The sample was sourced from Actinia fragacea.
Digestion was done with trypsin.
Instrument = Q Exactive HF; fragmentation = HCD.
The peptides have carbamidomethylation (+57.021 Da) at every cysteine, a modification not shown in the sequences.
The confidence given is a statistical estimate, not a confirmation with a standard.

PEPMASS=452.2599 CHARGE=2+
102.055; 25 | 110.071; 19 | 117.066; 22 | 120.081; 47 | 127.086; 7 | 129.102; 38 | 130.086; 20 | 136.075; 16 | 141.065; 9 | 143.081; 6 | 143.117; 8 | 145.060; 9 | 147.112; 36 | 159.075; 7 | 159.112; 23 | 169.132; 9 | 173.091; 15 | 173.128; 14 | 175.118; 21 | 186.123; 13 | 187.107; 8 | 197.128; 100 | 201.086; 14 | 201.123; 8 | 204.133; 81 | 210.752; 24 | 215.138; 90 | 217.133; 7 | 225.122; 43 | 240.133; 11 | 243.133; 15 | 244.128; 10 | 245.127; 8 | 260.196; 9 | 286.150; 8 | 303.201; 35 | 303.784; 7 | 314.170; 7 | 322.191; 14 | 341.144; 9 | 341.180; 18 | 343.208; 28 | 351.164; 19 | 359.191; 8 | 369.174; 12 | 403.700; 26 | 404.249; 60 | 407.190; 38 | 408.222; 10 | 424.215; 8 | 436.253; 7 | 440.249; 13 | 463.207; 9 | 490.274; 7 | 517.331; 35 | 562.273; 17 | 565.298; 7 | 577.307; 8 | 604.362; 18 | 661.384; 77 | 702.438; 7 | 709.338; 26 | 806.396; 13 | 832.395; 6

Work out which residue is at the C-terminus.
K (lysine).

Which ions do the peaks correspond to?
y1+: 147.11
y2+: 204.13
y3+: 303.20
y4+: 404.25
y5+: 517.33
y6+: 604.36
y7+: 661.38
b2+: 243.13
y1-H2O+: 129.10
y1-NH3+: 130.09
y2-H2O+: 186.12
y2-NH3+: 187.11
y7-H2O++: 322.19
b2-H2O+: 225.12
b4-H2O+: 369.17
a1+: 102.06
a2+: 215.14
internal-GS-CO: 117.07
internal-GS: 145.06
internal-SL-CO: 173.13
internal-SL: 201.12
internal-GSLT: 359.19

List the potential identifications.
ELGSLTVGK, probability 99%

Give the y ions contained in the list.
y1, y2, y3, y4, y5, y6 and y7.